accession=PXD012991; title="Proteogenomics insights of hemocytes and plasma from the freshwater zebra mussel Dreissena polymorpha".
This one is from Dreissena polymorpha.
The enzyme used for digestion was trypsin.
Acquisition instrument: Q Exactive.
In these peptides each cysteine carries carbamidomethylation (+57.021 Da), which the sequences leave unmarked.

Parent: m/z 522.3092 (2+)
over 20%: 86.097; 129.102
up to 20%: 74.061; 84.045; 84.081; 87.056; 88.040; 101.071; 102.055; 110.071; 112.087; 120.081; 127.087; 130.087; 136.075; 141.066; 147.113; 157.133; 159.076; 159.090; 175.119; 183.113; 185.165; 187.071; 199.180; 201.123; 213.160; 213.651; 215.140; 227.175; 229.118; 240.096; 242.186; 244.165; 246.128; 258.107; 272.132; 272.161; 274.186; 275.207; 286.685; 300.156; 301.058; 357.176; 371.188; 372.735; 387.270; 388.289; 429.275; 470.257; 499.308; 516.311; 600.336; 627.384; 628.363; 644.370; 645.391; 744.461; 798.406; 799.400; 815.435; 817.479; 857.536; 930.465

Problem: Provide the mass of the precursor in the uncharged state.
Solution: 1042.604 Da, the result of (m/z minus 1.00728) times 2.

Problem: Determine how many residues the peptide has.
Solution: Number of residues: 9.

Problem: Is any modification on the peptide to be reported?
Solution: No, none to report.

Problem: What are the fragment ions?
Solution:
  147.113 y1 +K
  275.207 y2 +K
  388.289 y3 +I
  645.391 y5 +QE
  744.461 y6 +V
  372.735 y6²⁺
  857.536 y7 +L
  429.275 y7²⁺
  187.071 b2 +DA
  300.156 b3 +L
  129.102 y1-H2O
  130.087 y1-NH3
  627.384 y5-H2O
  628.363 y5-NH3
  88.040 a1
  159.076 a2
  272.161 a3
  185.165 internal-LV-CO
  213.160 internal-LV
  240.096 internal-QE-H2O
  242.186 internal-IK
  258.107 internal-QE
  357.176 internal-VQE
  470.257 internal-LVQE
  84.045 imm E-H2O
  84.081 imm K-NH3
  86.097 imm L/I
  101.071 imm Q
  102.055 imm E

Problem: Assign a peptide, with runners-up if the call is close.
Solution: DALVQEIKK - 0.99

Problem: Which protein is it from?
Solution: histidine--tRNA ligase (DPMN_108081, A0A9D4K8E4), residues 499 to 507.

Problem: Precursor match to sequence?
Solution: The expected m/z is 522.3084, making the error +1.5 ppm.